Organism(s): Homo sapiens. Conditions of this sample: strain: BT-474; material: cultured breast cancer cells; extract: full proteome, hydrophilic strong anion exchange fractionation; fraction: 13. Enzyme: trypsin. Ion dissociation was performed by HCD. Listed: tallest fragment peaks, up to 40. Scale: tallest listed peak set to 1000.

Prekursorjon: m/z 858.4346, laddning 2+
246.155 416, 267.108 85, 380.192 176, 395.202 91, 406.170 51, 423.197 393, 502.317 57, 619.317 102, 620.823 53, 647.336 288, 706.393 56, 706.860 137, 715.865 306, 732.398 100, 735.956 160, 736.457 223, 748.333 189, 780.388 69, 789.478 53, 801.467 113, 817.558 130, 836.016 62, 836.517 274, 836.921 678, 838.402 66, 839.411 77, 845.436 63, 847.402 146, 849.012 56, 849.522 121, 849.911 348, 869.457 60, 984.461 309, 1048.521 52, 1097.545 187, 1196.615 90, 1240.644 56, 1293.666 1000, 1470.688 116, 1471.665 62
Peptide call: [+43.0058]-LEHPVLHVSWNDAR
Confidence: 0.99
Elemental formula: C76H114N24O22
Calculated monoisotopic mass: 1714.8540 Da
Matched intensity: 61%
Bond coverage: 9 of 13
From protein: Inactive C-alpha-formylglycine-generating enzyme 2 (SUMF2, Q8NBJ7)
Position in protein: 140-153
Annotation: 246.155 [y2]; 267.108 [int(EH)]; 395.202 [a3]; 423.197 [b3]; 619.317 [b5]; 647.336 [y11^2+]; 706.860 [y12-18^2+]; 715.865 [y12^2+]; 732.398 [b6]; 748.333 [y6]; 780.388 [y13^2+]; 847.402 [y7]; 849.911 [p-17^2+]; 869.457 [b7]; 984.461 [y8]; 1097.545 [y9]; 1196.615 [y10]; 1293.666 [y11]